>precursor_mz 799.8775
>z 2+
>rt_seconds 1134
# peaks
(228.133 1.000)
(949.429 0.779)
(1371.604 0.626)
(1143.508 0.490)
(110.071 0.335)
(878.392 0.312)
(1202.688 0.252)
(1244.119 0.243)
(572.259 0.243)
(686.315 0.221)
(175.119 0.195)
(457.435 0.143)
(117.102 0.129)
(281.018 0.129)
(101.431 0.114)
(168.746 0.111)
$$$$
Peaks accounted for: 175.119 -> y(1) +R | 878.392 -> y(8) | 949.429 -> y(9) +A | 1143.508 -> y(11) +GH | 572.259 -> y(11)(2+) | 686.315 -> y(13)(2+) +VE | 228.133 -> b(2) +VQ | 110.071 -> Imm-H
What it could be:
#1 VQVEGHANNTSGTER 90%
Modified residues: none; Theoretical neutral mass: 1597.7445 Da; Mass error: -2.5 ppm; Explained intensity: 67%; Cleavages seen: 5 of 14; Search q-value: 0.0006; Protein match: OmpA-like domain-containing protein (HMPREF9195_00885, A0AA87NSX2); Residues the ladder does not order: V1-Q2, V3-E4, G5-H6, N8-E14

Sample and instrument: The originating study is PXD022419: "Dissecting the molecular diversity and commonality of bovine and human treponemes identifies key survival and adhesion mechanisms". Conditions of this sample: material: cell pellet. The digest was prepared with trypsin. Measurements were performed with Q Exactive as the instrument.